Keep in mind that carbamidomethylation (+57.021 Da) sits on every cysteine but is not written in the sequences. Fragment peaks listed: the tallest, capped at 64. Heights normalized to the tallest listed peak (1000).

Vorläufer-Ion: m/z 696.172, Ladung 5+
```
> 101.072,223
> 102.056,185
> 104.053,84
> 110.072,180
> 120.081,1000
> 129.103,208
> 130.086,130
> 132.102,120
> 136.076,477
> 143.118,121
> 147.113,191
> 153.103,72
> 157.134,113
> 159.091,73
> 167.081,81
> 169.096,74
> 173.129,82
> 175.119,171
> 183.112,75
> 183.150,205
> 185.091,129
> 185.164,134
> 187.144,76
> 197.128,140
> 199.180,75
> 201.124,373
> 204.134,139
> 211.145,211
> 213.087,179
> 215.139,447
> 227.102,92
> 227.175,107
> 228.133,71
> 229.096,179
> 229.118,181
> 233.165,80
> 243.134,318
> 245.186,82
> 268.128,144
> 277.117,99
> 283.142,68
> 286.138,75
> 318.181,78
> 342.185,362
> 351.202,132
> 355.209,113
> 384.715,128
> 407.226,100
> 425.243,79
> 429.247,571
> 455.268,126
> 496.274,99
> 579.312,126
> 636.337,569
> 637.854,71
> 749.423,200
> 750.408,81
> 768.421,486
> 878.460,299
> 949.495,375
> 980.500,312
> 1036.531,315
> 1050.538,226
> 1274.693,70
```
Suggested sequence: not identified
Neutral mass: 3475.824 Da

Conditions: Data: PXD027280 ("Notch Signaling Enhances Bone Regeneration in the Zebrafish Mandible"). The sample analysed here came from Danio rerio. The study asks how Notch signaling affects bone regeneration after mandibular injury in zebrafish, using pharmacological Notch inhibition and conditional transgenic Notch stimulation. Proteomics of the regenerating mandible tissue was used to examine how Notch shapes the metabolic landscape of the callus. Conditions of this sample: material: regenerating mandible tissue. Protein digestion was performed with trypsin. Spectra were acquired on Q Exactive HF. Processing: isotope clusters collapsed and converted to charge 1; other peaks left as measured.